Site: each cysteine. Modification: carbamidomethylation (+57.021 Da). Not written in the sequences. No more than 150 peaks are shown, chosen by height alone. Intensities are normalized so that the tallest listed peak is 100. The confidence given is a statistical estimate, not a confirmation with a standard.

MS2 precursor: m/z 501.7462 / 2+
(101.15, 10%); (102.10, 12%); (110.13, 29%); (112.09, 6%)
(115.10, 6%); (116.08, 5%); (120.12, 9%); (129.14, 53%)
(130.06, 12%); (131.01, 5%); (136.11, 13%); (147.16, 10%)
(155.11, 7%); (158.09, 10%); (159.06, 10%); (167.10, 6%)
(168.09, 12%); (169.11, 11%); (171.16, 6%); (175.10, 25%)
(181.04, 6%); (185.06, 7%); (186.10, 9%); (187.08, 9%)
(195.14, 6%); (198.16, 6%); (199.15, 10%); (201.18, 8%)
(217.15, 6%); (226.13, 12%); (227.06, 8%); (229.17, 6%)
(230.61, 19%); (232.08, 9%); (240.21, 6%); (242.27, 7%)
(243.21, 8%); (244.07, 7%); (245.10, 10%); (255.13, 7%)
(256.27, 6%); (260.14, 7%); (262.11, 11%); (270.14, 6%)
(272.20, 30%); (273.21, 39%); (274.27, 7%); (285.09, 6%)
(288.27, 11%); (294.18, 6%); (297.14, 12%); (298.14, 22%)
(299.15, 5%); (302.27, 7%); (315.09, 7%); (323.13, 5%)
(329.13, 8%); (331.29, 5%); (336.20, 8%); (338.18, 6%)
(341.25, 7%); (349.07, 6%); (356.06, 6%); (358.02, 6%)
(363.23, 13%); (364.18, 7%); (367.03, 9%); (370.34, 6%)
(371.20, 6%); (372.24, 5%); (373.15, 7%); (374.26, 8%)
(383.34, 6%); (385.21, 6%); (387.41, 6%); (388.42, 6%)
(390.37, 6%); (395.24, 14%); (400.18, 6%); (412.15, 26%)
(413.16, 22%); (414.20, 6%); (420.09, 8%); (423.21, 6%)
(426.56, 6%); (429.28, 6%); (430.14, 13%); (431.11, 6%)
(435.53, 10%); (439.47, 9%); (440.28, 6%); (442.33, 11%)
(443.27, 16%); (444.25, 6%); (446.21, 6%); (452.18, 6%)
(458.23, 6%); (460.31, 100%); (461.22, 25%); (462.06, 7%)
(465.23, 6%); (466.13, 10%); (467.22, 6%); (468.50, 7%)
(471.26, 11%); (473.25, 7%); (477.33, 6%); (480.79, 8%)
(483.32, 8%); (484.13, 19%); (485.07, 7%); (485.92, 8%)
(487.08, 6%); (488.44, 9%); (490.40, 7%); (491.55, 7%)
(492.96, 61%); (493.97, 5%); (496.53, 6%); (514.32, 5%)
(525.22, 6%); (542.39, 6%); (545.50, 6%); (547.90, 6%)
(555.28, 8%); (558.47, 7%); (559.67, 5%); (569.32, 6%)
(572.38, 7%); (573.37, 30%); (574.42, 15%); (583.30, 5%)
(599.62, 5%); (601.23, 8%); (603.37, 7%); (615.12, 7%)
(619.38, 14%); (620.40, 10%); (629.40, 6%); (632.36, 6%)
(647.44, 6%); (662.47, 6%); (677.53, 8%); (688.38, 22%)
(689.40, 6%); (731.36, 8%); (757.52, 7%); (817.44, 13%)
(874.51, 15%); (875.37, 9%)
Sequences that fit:
- QGEDLPTSR [near certain]
Modified residues: none | Theoretical neutral mass: 1001.4778 Da | Mass error: +0.1 ppm | Intensity explained: 32% | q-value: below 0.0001 | Taxon: Mus musculus
Peaks accounted for: [(175.10, "y1 +R"), (262.11, "y2 +S"), (363.23, "y3 +T"), (460.31, "y4 +P"), (573.37, "y5 +L"), (688.38, "y6 +D"), (817.44, "y7 +E"), (874.51, "y8 +G"), (186.10, "b2 +QG"), (315.09, "b3 +E"), (430.14, "b4 +D"), (443.27, "y4-NH3"), (168.09, "b2-H2O"), (297.14, "b3-H2O"), (298.14, "b3-NH3"), (412.15, "b4-H2O"), (525.22, "b5-H2O"), (101.15, "a1"), (158.09, "a2 or y1-NH3"), (492.96, "precursor-H2O^2+"), (444.25, "y4-NH3 M+1"), (461.22, "y4 M+1"), (574.42, "y5 M+1"), (689.40, "y6 M+1"), (875.37, "y8 M+1")]

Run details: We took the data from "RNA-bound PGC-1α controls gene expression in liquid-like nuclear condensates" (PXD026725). Taxonomy: Mus musculus. Digestion was done with trypsin. Fragment m/z values are accurate only to about 0.5.